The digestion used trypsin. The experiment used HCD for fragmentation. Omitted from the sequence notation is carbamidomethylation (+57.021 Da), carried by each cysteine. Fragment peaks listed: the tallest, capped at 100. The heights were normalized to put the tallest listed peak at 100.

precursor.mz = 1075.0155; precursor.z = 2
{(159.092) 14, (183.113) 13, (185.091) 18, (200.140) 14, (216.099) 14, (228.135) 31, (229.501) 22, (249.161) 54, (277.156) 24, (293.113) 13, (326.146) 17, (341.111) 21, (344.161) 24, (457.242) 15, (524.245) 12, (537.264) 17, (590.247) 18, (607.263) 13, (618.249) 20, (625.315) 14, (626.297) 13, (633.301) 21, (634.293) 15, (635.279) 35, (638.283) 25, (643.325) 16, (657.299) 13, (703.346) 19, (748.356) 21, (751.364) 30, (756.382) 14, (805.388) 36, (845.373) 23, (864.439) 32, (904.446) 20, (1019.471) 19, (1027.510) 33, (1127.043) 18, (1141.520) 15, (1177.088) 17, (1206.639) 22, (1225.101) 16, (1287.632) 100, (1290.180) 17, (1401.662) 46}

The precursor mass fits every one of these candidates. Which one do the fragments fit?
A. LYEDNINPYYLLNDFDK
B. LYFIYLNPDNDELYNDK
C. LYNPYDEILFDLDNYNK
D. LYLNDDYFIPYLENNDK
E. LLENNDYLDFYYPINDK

Candidate A. Per candidate, the matched b and y ions number 10 for A, 1 for B, 1 for C, 1 for D and 1 for E.

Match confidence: almost certain
Fragment matches: internal NI-28 200.14, internal NI 228.14, a2 249.16, b2 277.16, internal YE 293.11, y4 524.25, b5-17 618.25, b5 635.28, y5 638.28, b6 748.36, y6 751.36, b7-17 845.37, y7 864.44, y8 1027.51, y10 1287.63, y11 1401.66